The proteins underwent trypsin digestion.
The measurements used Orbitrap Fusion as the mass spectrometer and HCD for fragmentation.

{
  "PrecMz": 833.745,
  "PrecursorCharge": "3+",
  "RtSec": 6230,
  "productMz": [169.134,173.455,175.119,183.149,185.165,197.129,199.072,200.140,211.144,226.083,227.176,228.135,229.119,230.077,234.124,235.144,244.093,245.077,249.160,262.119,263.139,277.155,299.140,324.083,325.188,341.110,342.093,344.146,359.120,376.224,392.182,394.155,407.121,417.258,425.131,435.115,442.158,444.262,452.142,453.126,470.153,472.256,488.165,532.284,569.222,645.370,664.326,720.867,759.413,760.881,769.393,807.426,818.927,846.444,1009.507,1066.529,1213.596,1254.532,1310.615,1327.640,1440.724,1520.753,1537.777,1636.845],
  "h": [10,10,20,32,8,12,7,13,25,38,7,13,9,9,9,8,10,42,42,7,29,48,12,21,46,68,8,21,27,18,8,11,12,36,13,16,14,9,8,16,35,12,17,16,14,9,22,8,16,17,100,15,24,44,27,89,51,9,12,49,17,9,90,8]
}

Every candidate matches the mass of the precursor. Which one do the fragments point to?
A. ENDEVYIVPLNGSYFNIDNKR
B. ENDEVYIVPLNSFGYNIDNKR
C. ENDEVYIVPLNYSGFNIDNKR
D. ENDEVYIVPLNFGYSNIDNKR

ENDEVYIVPLNFGYSNIDNKR, choice D. Matched b and y ions per candidate: 17 for A, 18 for B, 17 for C and 20 for D.

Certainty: confident
Peak identities: 169.134 int VP-CO | 175.119 y1 | 183.149 int PL-CO | 197.129 int VP | 200.140 int LN-CO | 211.144 int PL | 226.083 b2-H2O | 228.135 int LN | 229.119 int EV | 230.077 int ND | 234.124 int NF-CO | 235.144 int VY-CO | 244.093 b2 | 245.077 int DE | 249.160 int YI-CO | 262.119 int NF | 263.139 int VY | 277.155 int YI | 325.188 int PLN | 341.110 b3-H2O | 342.093 b3-NH3 | 344.146 int DEV | 359.120 b3 | 376.224 int VYI | 392.182 int EVY | 417.258 y3 | 470.153 b4-H2O | 472.256 int PLNF | 488.165 b4 | 532.284 y4 | 569.222 b5-H2O | 645.370 y5 | 664.326 y11++ | 720.867 y12++ | 759.413 y6 | 760.881 y13-NH3++ | 769.393 y13++ | 818.927 y14++ | 846.444 y7 | 1009.507 y8 | 1066.529 y9 | 1213.596 y10 | 1310.615 y11-NH3 | 1327.640 y11 | 1440.724 y12 | 1520.753 y13-NH3 | 1537.777 y13 | 1636.845 y14